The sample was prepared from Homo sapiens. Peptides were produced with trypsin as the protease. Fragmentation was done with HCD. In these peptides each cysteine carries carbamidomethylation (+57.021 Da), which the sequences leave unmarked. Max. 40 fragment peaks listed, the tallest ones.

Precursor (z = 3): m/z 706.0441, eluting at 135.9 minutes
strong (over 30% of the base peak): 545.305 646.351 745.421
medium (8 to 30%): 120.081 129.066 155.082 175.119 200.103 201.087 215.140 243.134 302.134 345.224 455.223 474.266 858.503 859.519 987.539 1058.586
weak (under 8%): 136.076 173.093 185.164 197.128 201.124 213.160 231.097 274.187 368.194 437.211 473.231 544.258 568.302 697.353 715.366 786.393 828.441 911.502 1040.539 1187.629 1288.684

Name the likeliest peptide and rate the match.
GAASSVLELTEAELVTAEAVR, probability 99%

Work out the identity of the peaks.
b2 129.066, internal TA-H2O 155.082, internal TA 173.093, y1 175.119, internal VL-CO 185.164, internal LT-H2O 197.128, b3 200.103, internal EA 201.087, internal VT 201.124, internal VL 213.160, internal LT 215.140, internal TE 231.097, internal LE 243.134, y2 274.187, internal TEA 302.134, y3 345.224, b6-H2O 455.223, b6 473.231, y4 474.266, y5 545.305, b7-H2O 568.302, y6 646.351, b8-H2O 697.353, b8 715.366, y7 745.421, b9 828.441, y8 858.503, y9 987.539, b11-H2O 1040.539, y10 1058.586, y11 1187.629, y12 1288.684

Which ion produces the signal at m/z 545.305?
m/z 545.305 = y5; the last 5 residues (AEAVR), charge 1+.

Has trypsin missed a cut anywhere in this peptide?
No site was missed.

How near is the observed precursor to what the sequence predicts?
m/z calculated: 706.0426. Resulting error: +2.1 ppm.

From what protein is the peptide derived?
Cytosolic 10-formyltetrahydrofolate dehydrogenase (ALDH1L1, O75891), residues 308 to 328.